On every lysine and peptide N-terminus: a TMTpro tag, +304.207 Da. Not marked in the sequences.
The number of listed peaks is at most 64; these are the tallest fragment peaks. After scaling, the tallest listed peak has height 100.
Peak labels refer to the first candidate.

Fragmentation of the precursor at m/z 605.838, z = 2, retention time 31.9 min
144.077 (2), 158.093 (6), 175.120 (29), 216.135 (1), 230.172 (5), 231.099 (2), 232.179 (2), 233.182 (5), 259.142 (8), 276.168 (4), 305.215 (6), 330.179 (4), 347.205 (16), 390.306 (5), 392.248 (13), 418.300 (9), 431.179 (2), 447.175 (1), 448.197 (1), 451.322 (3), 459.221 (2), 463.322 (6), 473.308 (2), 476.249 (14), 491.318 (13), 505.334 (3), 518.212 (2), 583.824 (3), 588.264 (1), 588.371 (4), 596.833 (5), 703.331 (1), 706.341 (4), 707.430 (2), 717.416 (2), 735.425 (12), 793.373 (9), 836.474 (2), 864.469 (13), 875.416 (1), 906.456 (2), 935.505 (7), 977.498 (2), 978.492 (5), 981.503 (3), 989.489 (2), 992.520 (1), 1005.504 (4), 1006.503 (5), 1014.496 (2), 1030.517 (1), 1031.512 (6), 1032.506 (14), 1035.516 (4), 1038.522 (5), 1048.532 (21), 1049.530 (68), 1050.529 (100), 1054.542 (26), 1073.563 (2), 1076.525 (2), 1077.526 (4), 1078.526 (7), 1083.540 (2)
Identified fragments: {"y1-NH3": 158.093, "y1": 175.120, "y2-NH3": 259.142, "y2": 276.168, "intact tag": 305.215, "y3-NH3": 330.179, "y3": 347.205, "a1": 390.306, "b1": 418.300, "TEEA internal": 431.179, "STEE internal": 447.175, "y4-NH3": 459.221, "y4": 476.249, "b2": 505.334, "y5-NH3": 588.264, "b3-H2O": 588.371, "precursor-H2O^2": 596.833, "y6": 706.341, "a4": 707.430, "b4-H2O": 717.416, "b4": 735.425, "y7": 793.373, "a5": 836.474, "b5": 864.469, "b6": 935.505}
Proposed sequence: LSTEEATR [99%]
Modified residues: only the fixed ones
Molecular formula: C44[13C]7H88N12[15N]2O19
Calculated mass: 1209.6526 Da
Share of listed intensity explained: 33%
Bonds covered: 6 of 7
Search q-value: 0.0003
Source protein: Regulator of G-protein signaling 8 (Rgs8, Q8BXT1)
Position in protein: 45-52
Protein's organism: Mus musculus
Neutral mass: 1209.661 Da

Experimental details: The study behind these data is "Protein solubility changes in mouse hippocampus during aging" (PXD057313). Organism(s): Mus musculus. The sample: run type: fraction series; material: hippocampus; fraction: 27. Proteins were subjected to digestion with trypsin. MS2 spectra: HCD, acquired on Orbitrap Exploris 480.